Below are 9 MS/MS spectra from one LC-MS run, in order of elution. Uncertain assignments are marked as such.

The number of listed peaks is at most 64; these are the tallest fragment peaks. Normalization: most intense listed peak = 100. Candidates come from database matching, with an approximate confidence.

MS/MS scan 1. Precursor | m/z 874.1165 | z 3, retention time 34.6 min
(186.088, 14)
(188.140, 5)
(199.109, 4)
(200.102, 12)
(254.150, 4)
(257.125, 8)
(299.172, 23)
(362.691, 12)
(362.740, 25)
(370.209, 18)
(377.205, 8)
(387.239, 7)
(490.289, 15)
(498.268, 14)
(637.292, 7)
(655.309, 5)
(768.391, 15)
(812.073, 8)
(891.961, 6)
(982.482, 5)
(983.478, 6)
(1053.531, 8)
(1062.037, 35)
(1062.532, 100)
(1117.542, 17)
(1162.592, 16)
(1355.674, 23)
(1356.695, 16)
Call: IGQAQPEDGKQISTGKTEFDLTEK
ID confidence: 0.90
What each peak is: internal GQA at 257.125; b3 at 299.172; b4 at 370.209; y3 at 377.205; y4 at 490.289; b5 at 498.268; internal PEDGKQ at 655.309; y8 at 982.482; y8 M+1 at 983.478; y19-17^2 at 1053.531; y19^2 at 1062.037; y20-17^2 at 1117.542; y12 at 1355.674

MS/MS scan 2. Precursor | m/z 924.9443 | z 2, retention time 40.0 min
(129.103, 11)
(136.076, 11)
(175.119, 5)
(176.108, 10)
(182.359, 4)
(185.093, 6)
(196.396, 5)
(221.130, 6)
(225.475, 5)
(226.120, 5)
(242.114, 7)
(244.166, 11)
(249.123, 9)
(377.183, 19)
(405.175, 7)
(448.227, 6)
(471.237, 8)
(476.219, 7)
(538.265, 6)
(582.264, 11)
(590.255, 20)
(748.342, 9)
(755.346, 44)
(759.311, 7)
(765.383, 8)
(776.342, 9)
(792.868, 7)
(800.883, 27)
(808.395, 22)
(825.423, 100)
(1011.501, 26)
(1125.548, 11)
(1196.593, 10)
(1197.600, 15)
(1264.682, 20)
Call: FTPSGYANWPQNNQPK
ID confidence: 0.90
What each peak is: y1-18 at 129.103; imm(Y) at 136.076; internal PS at 185.093; a2 at 221.130; internal PQ at 226.120; internal PSG at 242.114; y2 at 244.166; b2 at 249.123; internal PSGY at 405.175; internal PQNNQ at 582.264; internal PSGYAN at 590.255; y14^2 at 800.883; y7-17 at 808.395; y7 at 825.423; y8 at 1011.501; y9 at 1125.548; y10 at 1196.593

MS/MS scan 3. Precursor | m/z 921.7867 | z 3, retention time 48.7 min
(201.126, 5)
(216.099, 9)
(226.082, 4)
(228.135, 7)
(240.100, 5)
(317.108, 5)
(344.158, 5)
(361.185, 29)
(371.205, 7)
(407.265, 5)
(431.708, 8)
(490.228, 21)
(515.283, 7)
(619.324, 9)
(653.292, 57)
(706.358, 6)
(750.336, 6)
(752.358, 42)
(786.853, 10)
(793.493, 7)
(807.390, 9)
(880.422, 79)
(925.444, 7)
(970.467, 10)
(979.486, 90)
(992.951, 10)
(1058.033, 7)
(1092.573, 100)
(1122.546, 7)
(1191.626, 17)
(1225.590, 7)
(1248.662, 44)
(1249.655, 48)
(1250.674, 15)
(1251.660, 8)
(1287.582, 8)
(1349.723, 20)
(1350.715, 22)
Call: KNQTFSTYSDNQTGVLVQVYEGER
ID confidence: 0.99
What each peak is: internal VQ at 228.135; internal SDN at 317.108; y3-17 at 344.158; y3 at 361.185; b3 at 371.205; y7-18^2 at 431.708; y4 at 490.228; b5 at 619.324; y5 at 653.292; b6 at 706.358; y6 at 752.358; b14^2 at 786.853; y7 at 880.422; b8 at 970.467; y8 at 979.486; y9 at 1092.573; y11 at 1248.662; y11 M+1 at 1249.655; y12 at 1349.723; y12 M+1 at 1350.715

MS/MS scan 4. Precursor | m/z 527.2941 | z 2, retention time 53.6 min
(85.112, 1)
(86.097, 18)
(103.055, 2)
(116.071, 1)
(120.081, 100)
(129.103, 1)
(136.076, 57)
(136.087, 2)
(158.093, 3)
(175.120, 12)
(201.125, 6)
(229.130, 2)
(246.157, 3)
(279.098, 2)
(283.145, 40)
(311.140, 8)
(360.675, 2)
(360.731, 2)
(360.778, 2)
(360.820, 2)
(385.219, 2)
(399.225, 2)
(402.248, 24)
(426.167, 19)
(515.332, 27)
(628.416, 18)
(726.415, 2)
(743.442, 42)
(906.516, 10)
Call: FYDILGVAR
ID confidence: 0.99
What each peak is: imm(L/I) at 86.097; imm(F) at 120.081; imm(Y) at 136.076; y1-17 at 158.093; y1 at 175.120; y2-17 at 229.130; y2 at 246.157; internal YD at 279.098; a2 at 283.145; b2 at 311.140; y4-17 at 385.219; internal DILG at 399.225; y4 at 402.248; b3 at 426.167; y5 at 515.332; y6 at 628.416; y7-17 at 726.415; y7 at 743.442; y8 at 906.516

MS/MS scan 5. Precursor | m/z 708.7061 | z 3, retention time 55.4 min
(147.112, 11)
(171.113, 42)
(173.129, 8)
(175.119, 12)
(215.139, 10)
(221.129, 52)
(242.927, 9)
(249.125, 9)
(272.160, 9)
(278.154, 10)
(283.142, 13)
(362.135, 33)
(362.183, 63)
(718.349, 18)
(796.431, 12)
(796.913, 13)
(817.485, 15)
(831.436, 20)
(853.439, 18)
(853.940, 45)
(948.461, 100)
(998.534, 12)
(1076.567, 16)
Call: GITFDSGGISIKPSANMGLMK
ID confidence: 0.90
What each peak is: y1 at 147.112; b2 at 171.113; b3 at 272.160; y2 at 278.154; y17^2 at 853.439; y9 at 948.461; y10 at 1076.567

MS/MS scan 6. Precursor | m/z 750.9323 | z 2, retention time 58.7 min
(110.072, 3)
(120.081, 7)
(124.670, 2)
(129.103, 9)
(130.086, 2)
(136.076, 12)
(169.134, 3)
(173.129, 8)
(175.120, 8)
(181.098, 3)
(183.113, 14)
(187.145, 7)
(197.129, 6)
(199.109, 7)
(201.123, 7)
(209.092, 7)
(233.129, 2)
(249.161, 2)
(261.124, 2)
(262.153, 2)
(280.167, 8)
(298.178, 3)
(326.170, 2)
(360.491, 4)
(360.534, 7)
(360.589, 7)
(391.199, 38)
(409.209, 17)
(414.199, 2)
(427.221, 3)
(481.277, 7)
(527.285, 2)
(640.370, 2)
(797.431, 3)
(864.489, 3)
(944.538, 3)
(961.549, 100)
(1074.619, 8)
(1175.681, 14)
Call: EPVTIPTSQLIFR
ID confidence: 0.90
What each peak is: imm(F) at 120.081; internal PV-28 at 169.134; internal VT-28 at 173.129; y1 at 175.120; internal VT-18 at 183.113; internal PV at 197.129; a2 at 199.109; internal VT at 201.123; b2-18 at 209.092; a3 at 298.178; b3 at 326.170; b4-18 at 409.209; internal PTSQ at 414.199; b4 at 427.221; y8^2 at 481.277; internal PTSQL at 527.285; internal PTSQLI at 640.370; y7 at 864.489; y8-17 at 944.538; y8 at 961.549; y9 at 1074.619; y10 at 1175.681

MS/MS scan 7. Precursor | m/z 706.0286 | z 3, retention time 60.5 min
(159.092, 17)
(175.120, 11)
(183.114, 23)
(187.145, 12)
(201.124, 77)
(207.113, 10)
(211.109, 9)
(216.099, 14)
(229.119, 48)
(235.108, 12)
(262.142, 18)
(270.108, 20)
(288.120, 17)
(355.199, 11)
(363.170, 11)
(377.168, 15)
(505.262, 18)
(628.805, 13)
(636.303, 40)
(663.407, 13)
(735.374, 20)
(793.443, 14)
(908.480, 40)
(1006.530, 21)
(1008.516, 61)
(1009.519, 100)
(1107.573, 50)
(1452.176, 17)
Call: EVFSQFGTITSAIVMKDDK
ID confidence: 0.90
What each peak is: a2 at 201.124; internal FS-28 at 207.113; b2-18 at 211.109; internal SQ at 216.099; b2 at 229.119; internal FS at 235.108; y2 at 262.142; internal FSQ at 363.170; y3 at 377.168; y4 at 505.262; y5 at 636.303; y6 at 735.374; y9 at 1006.530; y10 at 1107.573

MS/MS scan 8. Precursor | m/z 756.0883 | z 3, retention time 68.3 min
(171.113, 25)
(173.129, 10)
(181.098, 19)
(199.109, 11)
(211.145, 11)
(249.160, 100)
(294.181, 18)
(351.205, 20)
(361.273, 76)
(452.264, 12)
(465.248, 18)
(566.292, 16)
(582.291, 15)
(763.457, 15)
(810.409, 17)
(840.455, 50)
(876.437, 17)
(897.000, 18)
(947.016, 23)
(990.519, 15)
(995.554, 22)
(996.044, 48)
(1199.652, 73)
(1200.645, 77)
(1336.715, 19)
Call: YIPTLGVSVHPLIFYTNFGK
ID confidence: 0.90
What each peak is: internal LG at 171.113; internal PT-18 at 181.098; internal PT at 199.109; internal IP at 211.145; a2 at 249.160; y3 at 351.205; y4 at 465.248; y5 at 566.292; y7 at 876.437; y17^2 at 947.016; y18^2 at 995.554; y10 at 1199.652; y11 at 1336.715

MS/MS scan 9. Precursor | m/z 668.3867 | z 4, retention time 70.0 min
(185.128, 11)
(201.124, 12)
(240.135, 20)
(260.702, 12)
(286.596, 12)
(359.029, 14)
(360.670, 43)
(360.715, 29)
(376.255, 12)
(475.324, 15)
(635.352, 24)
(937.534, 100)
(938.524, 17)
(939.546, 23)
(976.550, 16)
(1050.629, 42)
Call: APAILDVIDKENVEIIGEYIVTKK
ID confidence: 0.60
Close rivals: something unlisted (0.40)
What each peak is: internal AI at 185.128; internal VT at 201.124; b3 at 240.135; y3 at 376.255; y4 at 475.324; y8 at 937.534; y9 at 1050.629

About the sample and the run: Sample from Dictyostelium discoideum. Protease for the digest: trypsin. Recorded with HCD fragmentation (instrument: Q Exactive).